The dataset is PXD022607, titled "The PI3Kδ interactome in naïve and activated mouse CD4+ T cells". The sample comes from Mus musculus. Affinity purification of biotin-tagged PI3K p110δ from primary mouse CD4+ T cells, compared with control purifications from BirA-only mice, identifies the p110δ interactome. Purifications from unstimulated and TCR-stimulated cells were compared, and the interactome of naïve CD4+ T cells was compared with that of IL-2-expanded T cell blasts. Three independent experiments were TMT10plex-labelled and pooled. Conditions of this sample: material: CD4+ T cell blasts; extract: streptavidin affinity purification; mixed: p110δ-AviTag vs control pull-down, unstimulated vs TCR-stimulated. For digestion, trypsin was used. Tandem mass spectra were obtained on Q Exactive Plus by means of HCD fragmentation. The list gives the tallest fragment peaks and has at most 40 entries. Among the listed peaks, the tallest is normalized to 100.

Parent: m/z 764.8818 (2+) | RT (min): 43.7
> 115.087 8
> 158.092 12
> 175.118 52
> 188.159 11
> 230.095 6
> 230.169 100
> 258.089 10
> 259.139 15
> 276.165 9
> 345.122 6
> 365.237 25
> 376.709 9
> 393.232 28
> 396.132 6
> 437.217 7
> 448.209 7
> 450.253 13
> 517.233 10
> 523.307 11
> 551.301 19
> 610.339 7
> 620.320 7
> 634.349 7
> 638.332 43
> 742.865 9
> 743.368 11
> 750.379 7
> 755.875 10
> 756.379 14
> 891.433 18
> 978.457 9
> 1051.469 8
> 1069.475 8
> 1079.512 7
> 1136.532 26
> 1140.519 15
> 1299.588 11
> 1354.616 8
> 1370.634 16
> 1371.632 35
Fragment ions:
- 175.118: y1
- 276.165: y2
- 634.349: y6
- 891.433: y8
- 978.457: y9
- 1079.512: y10
- 1136.532: y11
- 393.232: b1
- 450.253: b2
- 551.301: b3
- 638.332: b4
- 1069.475: b8
- 1140.519: b9
- 158.092: y1-NH3
- 259.139: y2-NH3
- 437.217: y8-H2O^2
- 620.320: b4-H2O
- 1051.469: b8-H2O
- 365.237: a1
- 523.307: a3
- 610.339: a4
- 755.875: p-H2O^2
- 230.095: PC(cam)-CO internal
- 258.089: PC(cam) internal
- 345.122: SPC(cam) internal
- 230.169: tag ion
- 756.379: p-H2O^2 iso1
Likeliest peptide: (tmt)-YGTSPC(cam)SSAITR, probability 0.99
Modifications: a TMT 6/10/11-plex tag on the N-terminus and carbamidomethylation on C6 | Chemical formula: C61[13C]4H106N17[15N]O22S | Theoretical neutral mass: 1527.7554 Da | Error: -4.2 ppm | Explained intensity: 77% | Bond coverage: 9 of 11 | Source protein: Segment polarity protein dishevelled homolog DVL-1 (Dvl1, P51141) | Protein positions: 377-388 | Taxon: Mus musculus | Measured neutral mass: 1527.749 Da | Residues whose order the peaks leave open: P5-C6